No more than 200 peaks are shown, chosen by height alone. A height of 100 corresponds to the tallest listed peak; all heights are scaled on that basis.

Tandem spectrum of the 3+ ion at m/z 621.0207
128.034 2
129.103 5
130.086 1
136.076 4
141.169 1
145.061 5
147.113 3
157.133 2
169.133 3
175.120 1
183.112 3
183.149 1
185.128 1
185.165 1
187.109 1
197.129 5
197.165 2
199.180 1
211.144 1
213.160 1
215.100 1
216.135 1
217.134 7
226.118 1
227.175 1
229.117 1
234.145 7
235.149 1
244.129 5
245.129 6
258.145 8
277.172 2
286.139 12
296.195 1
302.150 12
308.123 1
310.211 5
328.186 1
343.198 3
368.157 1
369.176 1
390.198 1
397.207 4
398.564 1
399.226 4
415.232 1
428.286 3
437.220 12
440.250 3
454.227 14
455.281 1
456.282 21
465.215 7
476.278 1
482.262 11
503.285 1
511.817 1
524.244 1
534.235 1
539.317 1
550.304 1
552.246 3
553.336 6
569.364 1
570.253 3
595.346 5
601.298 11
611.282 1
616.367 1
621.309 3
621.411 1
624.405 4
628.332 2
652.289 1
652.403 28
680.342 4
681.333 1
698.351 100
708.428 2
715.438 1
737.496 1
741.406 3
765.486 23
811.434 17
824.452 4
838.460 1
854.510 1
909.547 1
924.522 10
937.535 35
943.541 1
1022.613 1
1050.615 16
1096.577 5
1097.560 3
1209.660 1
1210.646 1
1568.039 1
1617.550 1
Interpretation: KDVIPVID(cam)LLPFGYSK
Confidence: probable
Close rivals: none close
Modifications: carbamidomethylation on D8; Theoretical neutral mass: 1860.0397 Da; Intensity explained: 85%; Protein: Large ribosomal subunit protein uL15 (BJF96_g8253, A0A2J8FAG5); Location: 96-111; Observed mass: 1860.040 Da; Order taken from the database: K1-D2
Identified fragments: 129.10 -> y1-H2O; 130.09 -> y1-NH3; 136.08 -> Imm-Y; 147.11 -> y1; 169.13 -> PV-CO internal; 183.15 -> IP-CO internal; 185.17 -> VI-CO internal; 197.13 -> PV internal; 199.18 -> LL-CO internal; 211.14 -> IP internal; 213.16 -> VI internal; 216.14 -> a2; 217.13 -> PF-CO internal; 226.12 -> b2-H2O; 227.18 -> LL internal; 234.15 -> y2; 235.15 -> y2 isotope; 244.13 -> b2; 245.13 -> PF internal; 258.15 -> ID(cam)-CO internal; 277.17 -> b5++; 286.14 -> ID(cam) internal; 302.15 -> PFG internal; 308.12 -> GYS internal; 310.21 -> VIP internal; 328.19 -> DVI internal; 343.20 -> b3; 397.21 -> y3; 399.23 -> ID(cam)L internal; 415.23 -> LPFG internal; 428.29 -> a4; 454.23 -> y4; 456.28 -> b4; 465.22 -> PFGY internal; 482.26 -> PVID(cam) internal; 552.25 -> PFGYS internal; 553.34 -> b5; 595.35 -> PVID(cam)L internal; 601.30 -> y5; 624.41 -> a6; 652.40 -> b6; 680.34 -> y6-H2O; 698.35 -> y6; 708.43 -> PVID(cam)LL internal; 737.50 -> a7; 765.49 -> b7; 811.43 -> y7; 924.52 -> y8; 937.54 -> b8; 1050.62 -> b9; 1096.58 -> y9; 1209.66 -> y10

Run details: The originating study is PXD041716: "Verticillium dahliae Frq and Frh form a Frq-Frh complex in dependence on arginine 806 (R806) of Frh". The sample is from Verticillium dahliae JR2. The sample: strain: JR2; material: mycelium; medium: simulated xylem medium; time: 2 days; extract: GFP pull-down eluate. The proteins had been digested by trypsin. For these measurements the instrument was Q Exactive HF. The peak lists were processed by MaxQuant, which moves fragments of known charge to their 1+ m/z.